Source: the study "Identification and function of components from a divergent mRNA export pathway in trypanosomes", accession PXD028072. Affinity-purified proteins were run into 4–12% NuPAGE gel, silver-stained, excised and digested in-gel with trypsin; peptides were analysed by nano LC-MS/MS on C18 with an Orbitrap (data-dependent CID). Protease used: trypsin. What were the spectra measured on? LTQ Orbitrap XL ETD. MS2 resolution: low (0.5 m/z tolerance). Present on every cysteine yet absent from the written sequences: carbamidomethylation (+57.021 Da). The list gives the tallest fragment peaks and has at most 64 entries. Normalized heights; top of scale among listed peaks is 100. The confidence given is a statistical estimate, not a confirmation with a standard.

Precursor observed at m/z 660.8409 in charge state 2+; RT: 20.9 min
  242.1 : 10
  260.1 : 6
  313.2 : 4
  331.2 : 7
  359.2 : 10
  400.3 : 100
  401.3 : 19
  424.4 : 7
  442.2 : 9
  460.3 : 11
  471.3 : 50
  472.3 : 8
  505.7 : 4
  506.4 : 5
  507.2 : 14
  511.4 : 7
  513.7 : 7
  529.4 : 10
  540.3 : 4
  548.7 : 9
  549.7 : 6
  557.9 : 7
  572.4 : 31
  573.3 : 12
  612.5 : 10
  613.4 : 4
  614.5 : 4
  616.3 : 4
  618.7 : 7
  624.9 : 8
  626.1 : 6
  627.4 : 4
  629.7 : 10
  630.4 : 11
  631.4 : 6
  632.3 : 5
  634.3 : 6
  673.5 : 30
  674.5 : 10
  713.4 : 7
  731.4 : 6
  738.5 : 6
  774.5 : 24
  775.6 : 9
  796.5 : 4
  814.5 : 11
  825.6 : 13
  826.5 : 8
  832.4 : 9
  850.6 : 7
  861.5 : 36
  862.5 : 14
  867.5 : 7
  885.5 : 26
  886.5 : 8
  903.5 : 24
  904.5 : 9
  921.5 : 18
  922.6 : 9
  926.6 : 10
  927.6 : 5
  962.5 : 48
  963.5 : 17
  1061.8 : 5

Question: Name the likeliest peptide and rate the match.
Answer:
- STAVTSTTTAPQR	0.99

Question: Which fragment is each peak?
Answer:
400.3 y3
471.3 y4
962.5 y9
861.5 y8
572.4 y5
673.5 y6
774.5 y7
903.5 b10-18
401.3 y3 isotope
921.5 b10
963.5 y9 isotope
862.5 y8 isotope
573.3 y5 isotope
460.3 b5
630.4 b7-18
242.1 b3-18
674.5 y6 isotope
529.4 b6-18
359.2 b4
922.6 b10 isotope
832.4 b9-18
904.5 b10-18 isotope
775.6 y7 isotope
442.2 b5-18
472.3 y4 isotope
331.2 a4
731.4 b8-18
260.1 b3

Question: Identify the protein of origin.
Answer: Immunodominant antigen (TCDM_05424, V5AYZ2), residues 457 to 469.

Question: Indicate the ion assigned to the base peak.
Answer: m/z 400.3 corresponds to y3, i.e. the last 3 residues (PQR), charge 1+.